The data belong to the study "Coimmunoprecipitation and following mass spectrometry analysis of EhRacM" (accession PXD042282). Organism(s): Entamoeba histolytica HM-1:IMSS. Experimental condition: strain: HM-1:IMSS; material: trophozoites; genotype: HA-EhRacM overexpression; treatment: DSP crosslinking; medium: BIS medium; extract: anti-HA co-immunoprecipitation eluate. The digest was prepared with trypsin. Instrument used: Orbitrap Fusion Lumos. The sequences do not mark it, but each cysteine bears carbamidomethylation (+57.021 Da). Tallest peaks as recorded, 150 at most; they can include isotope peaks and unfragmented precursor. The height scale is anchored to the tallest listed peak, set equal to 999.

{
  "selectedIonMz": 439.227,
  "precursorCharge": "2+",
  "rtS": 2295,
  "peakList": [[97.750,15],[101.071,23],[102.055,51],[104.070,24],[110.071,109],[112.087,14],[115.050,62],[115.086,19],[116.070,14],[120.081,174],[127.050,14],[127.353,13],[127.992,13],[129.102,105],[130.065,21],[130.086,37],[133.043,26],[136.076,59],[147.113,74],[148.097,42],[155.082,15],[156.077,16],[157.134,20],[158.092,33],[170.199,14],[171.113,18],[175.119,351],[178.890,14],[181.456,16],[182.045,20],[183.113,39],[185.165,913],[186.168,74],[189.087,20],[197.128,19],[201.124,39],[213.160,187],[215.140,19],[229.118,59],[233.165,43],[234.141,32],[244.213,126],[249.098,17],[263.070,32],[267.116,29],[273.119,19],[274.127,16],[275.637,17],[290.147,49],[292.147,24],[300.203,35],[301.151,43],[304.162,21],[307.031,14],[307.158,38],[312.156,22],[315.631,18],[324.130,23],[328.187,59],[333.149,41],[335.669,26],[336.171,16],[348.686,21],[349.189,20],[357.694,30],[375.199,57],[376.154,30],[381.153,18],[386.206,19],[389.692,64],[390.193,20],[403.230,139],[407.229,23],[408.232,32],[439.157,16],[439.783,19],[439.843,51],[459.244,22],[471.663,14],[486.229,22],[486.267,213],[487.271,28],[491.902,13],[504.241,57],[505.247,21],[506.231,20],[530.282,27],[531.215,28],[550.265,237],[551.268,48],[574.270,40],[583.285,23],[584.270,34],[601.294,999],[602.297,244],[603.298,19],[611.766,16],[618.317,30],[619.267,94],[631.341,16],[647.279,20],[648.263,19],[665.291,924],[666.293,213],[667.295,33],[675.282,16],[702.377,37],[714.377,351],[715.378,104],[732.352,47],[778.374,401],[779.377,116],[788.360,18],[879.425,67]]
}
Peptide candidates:
- VLDM[Oxidation]LDR - 99%
Modified residues: oxidation on M4; Molecular formula: C36H64N10O13S; Intensity explained: 71%; Bonds covered: 6 of 6; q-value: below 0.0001; Protein: RNA helicase (EHI_093900, C4LYI1); Neutral mass: 876.439 Da; Order not fixed by the main ion series: none
Matched peaks: 175.119 is y1, 290.147 is y2, 403.230 is y3, 550.265 is y4, 275.637 is y4(2+), 665.291 is y5, 333.149 is y5(2+), 778.374 is y6, 389.692 is y6(2+), 213.160 is b2, 328.187 is b3, 158.092 is y1-NH3, 273.119 is y2-NH3, 386.206 is y3-NH3, 486.267 is y4-CH4SO, 601.294 is y5-CH4SO, 647.279 is y5-H2O, 648.263 is y5-NH3, 301.151 is y5-CH4SO(2+), 714.377 is y6-CH4SO, 357.694 is y6-CH4SO(2+), 185.165 is a2, 407.229 is precursor-CH4SO(2+), 201.124 is int. LD-CO, 229.118 is int. LD, 263.070 is int. DM[Oxidation], 376.154 is int. LDM[Oxidation], 112.087 is immonium R-NH3, 186.168 is a2 M+1, 390.193 is y6(2+) M+1, 487.271 is y4-CH4SO M+1, 551.268 is y4 M+1, 602.297 is y5-CH4SO M+1, 603.298 is y5-CH4SO M+2, 666.293 is y5 M+1, 667.295 is y5 M+2, 715.378 is y6-CH4SO M+1, 779.377 is y6 M+1
Apparently also in the isolation window: GGGEHFIDEAER (3+, m/z 439.53): 115.050 is b2, 304.162 is y2, 375.199 is y3, 504.241 is y4, 619.267 is y5, 732.352 is y6, 879.425 is y7